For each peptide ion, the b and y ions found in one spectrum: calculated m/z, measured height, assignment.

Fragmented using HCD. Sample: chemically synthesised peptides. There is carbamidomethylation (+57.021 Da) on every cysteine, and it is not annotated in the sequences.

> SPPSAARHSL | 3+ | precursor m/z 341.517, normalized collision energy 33
110.071 8 imm(H)
132.102 4 y(1)
185.092 18 b(2)
219.134 5 y(2)
327.688 1 y(6)++
356.193 9 y(3)
371.204 5 y(7)++
402.709 1 b(8)++
419.730 15 y(8)++
468.257 1 y(9)++
512.294 3 y(4)
583.331 12 y(5)
654.368 35 y(6)
741.400 100 y(7)
838.453 8 y(8)

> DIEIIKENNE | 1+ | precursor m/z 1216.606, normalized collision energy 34
148.060 1 y(1)
229.118 23 b(2)
262.103 1 y(2)
358.161 100 b(3)
376.146 2 y(3)
471.245 45 b(4)
505.189 1 y(4)
584.329 8 b(5)
633.284 30 y(5)
746.368 9 y(6)
841.467 15 b(7)
859.452 2 y(7)
955.509 3 b(8)
988.495 1 y(8)
1069.552 2 b(9)

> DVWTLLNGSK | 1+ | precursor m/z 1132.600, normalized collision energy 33
147.113 11 y(1)
215.103 12 b(2)
234.145 7 y(2)
291.166 19 y(3)
401.182 50 b(3)
405.209 92 y(4)
502.230 100 b(4)
518.293 90 y(5)
615.314 30 b(5)
631.377 42 y(6)
728.398 22 b(6)
732.425 39 y(7)
899.462 13 b(8)
918.504 26 y(8)
1017.573 7 y(9)

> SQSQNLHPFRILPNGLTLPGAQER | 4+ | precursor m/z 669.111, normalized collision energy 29
175.119 3 y(1)
216.098 17 b(2)
303.130 1 b(3)
304.162 1 y(2)
329.169 48 y(6)++
385.711 3 y(7)++
398.191 1 b(7)++
431.188 1 b(4)
432.220 1 y(3)
503.257 3 y(4)
560.279 13 y(5)
563.966 3 b(15)+++
594.672 1 y(16)+++
598.302 1 b(10)++
626.836 1 y(12)++
635.343 2 b(17)+++
654.844 1 b(11)++
657.331 100 y(6)
672.709 1 y(18)+++
673.037 1 b(18)+++
711.386 4 b(12)++
748.418 1 y(20)+++
759.912 1 b(13)++
770.416 6 y(7)
791.105 1 y(21)+++
795.374 6 b(7)
816.934 3 b(14)++
820.115 21 y(22)+++
845.445 19 b(15)++
871.463 10 y(8)
901.987 12 b(16)++
940.031 10 y(17)++
952.510 17 b(17)++
1008.560 4 y(18)++
1009.053 7 b(18)++
1041.569 1 y(10)
1122.124 1 y(20)++
1252.664 3 y(12)
1308.681 1 b(11)
1421.765 4 b(12)

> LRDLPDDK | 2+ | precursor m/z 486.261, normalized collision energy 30
147.113 49 y(1)
262.140 83 y(2)
270.192 2 b(2)
377.167 3 y(3)
385.219 25 b(3)
474.219 14 y(4)
498.303 23 b(4)
587.304 8 y(5)
702.330 3 y(6)
710.383 100 b(6)
825.410 51 b(7)
858.432 10 y(7)

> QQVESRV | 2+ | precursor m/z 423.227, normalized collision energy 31
118.086 2 y(1)
257.124 6 b(2)
274.187 5 y(2)
295.169 3 y(5)++
361.219 64 y(3)
364.688 80 b(6)++
490.262 100 y(4)
589.330 88 y(5)
717.389 7 y(6)
728.369 1 b(6)

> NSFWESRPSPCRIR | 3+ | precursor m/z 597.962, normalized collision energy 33
175.119 16 y(1)
202.082 41 b(2)
222.656 1 y(3)++
288.203 4 y(2)
349.151 24 b(3)
351.197 4 y(5)++
443.240 14 y(7)++
444.304 1 y(3)
521.290 4 y(8)++
535.230 2 b(4)
564.806 41 y(9)++
604.335 1 y(4)
629.328 42 y(10)++
664.273 2 b(5)
722.367 100 y(11)++
752.841 7 b(12)++
795.902 64 y(12)++
839.418 23 y(13)++
885.472 5 y(7)
907.406 2 b(7)
1091.490 2 b(9)

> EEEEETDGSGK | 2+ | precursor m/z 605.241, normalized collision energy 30
259.092 73 b(2)
348.188 51 y(4)
463.215 25 y(5)
564.262 100 y(6)
693.305 72 y(7)
822.348 65 y(8)
951.390 57 y(9)

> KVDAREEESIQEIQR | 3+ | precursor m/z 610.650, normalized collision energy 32
175.119 14 y(1)
208.634 1 y(3)++
228.171 4 b(2)
303.178 8 y(2)
337.185 3 y(5)++
343.198 3 b(3)
393.727 2 y(6)++
414.714 2 b(7)++
416.262 15 y(3)
479.235 6 b(8)++
522.751 14 b(9)++
545.304 27 y(4)
579.293 11 b(10)++
643.323 5 b(11)++
673.363 42 y(5)
707.844 6 b(12)++
708.857 2 y(11)++
744.376 57 y(12)++
764.386 2 b(13)++
786.447 7 y(6)
801.890 100 y(13)++
828.415 4 b(14)++
828.421 4 b(7)
851.424 82 y(14)++
873.479 9 y(7)
957.464 3 b(8)
1002.521 3 y(8)
1044.496 9 b(9)
1131.564 3 y(9)
1157.580 5 b(10)

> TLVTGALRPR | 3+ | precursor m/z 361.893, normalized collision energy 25
175.119 1 y(1)
215.139 8 b(2)
271.182 1 y(4)++
272.172 1 y(2)
306.701 1 y(5)++
314.207 1 b(3)
335.211 3 y(6)++
385.735 22 y(7)++
415.255 1 b(4)
428.273 1 y(3)
435.269 100 y(8)++
491.811 10 y(9)++
541.357 1 y(4)
612.394 1 y(5)
669.415 1 y(6)
770.463 1 y(7)

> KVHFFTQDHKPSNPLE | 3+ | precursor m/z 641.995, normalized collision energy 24
148.060 13 y(1)
228.171 3 b(2)
261.145 3 y(2)
358.197 18 y(3)
365.230 3 b(3)
392.714 3 y(7)++
461.243 3 y(8)++
502.253 2 b(8)++
570.783 2 b(9)++
633.310 3 y(11)++
634.830 8 b(10)++
656.325 4 y(6)
683.357 100 b(11)++
706.844 3 y(12)++
780.378 5 y(13)++
783.894 41 b(13)++
848.908 12 y(14)++
888.963 10 b(15)++
898.442 15 y(15)++
1003.500 3 b(8)

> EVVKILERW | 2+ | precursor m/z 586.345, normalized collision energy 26
205.097 6 y(1)
229.118 48 b(2)
328.187 20 b(3)
361.198 11 y(2)
422.756 43 y(6)++
456.282 7 b(4)
472.290 72 y(7)++
484.300 43 b(8)++
490.241 16 y(3)
521.824 17 y(8)++
569.366 22 b(5)
603.325 67 y(4)
682.450 6 b(6)
716.409 100 y(5)
811.492 4 b(7)
844.504 67 y(6)
943.572 39 y(7)